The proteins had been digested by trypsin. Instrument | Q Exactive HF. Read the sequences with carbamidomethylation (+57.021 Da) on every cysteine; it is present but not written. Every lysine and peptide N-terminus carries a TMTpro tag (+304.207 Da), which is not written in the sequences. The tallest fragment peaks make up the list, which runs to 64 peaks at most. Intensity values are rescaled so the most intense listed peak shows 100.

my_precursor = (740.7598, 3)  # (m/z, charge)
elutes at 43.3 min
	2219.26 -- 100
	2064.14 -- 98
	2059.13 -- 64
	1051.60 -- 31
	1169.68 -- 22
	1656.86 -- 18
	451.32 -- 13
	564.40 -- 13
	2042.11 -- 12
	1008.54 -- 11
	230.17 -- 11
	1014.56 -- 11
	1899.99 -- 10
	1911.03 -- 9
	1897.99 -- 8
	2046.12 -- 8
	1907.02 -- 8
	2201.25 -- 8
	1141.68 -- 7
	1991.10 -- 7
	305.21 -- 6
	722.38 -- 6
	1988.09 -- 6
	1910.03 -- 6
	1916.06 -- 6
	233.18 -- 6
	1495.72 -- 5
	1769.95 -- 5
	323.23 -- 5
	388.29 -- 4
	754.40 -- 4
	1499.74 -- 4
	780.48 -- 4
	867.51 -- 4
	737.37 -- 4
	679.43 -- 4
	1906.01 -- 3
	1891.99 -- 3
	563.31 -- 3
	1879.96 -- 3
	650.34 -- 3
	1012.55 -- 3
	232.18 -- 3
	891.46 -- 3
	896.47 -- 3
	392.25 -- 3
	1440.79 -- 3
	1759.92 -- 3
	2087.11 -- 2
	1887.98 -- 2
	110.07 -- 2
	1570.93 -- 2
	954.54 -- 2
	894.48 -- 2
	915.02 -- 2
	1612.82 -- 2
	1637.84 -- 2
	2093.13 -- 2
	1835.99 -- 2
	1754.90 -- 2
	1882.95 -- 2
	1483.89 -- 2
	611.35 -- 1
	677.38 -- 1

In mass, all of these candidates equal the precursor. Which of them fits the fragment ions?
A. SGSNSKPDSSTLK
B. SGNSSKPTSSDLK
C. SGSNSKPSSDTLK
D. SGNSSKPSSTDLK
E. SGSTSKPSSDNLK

It is D, SGNSSKPSSTDLK. Matched b and y ions: 13 for A, 15 for B, 17 for C, 19 for D and 6 for E.

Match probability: 0.99
Assignments:
| m/z | ion |
|---|---|
| 305.21 | whole tag |
| 392.25 | b1 |
| 451.32 | y1 |
| 563.31 | b3 |
| 564.40 | y2 |
| 650.34 | b4 |
| 677.38 | b8^2+ |
| 679.43 | y3 |
| 737.37 | b5 |
| 780.48 | y4 |
| 867.51 | y5 |
| 915.02 | y12^2+ |
| 954.54 | y6 |
| 1051.60 | y7 |
| 1141.68 | a6 |
| 1169.68 | b6 |
| 1440.79 | b9 |
| 1483.89 | y8 |
| 1570.93 | y9 |
| 1656.86 | b11 |
| 1769.95 | b12 |